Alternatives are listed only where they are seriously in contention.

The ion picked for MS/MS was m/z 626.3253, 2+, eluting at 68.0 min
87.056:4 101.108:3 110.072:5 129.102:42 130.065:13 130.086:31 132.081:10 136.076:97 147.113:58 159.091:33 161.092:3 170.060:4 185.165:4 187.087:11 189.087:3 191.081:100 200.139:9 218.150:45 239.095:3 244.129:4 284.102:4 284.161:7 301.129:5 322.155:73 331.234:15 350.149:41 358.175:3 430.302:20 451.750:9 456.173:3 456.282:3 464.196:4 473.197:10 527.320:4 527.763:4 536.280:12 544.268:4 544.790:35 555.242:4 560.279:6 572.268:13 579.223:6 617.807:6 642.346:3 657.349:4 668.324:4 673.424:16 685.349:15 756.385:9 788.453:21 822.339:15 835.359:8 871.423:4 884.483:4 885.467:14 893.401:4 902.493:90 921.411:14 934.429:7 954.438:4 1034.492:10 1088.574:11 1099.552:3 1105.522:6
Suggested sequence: YWNDKDVLAK
P(correct): 0.99
Also possible: nothing close
Modified residues: none
Calculated monoisotopic mass: 1250.6295 Da
Backbone bonds with an ion: 8 of 9
Measured neutral mass: 1250.636 Da
Residues whose order the peaks leave open: K5-D6
Peak labels:
mz,ion
136.08,imm Y
902.49,y8
322.16,a2
147.11,y1
218.15,y2
129.10,y1-H2O
350.15,b2
544.79,y9++
159.09,imm W
130.09,y1-NH3
788.45,y7
430.30,y4
673.42,y6
822.34,b6
331.23,y3
885.47,y8-NH3
921.41,b7
536.28,y9-NH3++
1088.57,y9
473.20,int NDKD
1034.49,b8
200.14,y2-H2O
451.75,y8++
617.81,precursor-NH3++
1105.52,b9
579.22,b4
301.13,int WN
464.20,b3
244.13,int DK
544.27,b9-H2O++
884.48,y8-H2O
527.32,y5-H2O
87.06,imm N
358.18,int NDK
456.28,int KDVL
101.11,imm K

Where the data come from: Source organism: Arabidopsis thaliana. Recorded for this sample: material: seedlings; time: 8 days growth, 6 h biotin labelling; medium: liquid medium; extract: streptavidin-purified biotinylated proteins, on-bead trypsin digest. Enzyme used for proteolysis: trypsin. The instrument used was Q Exactive Plus.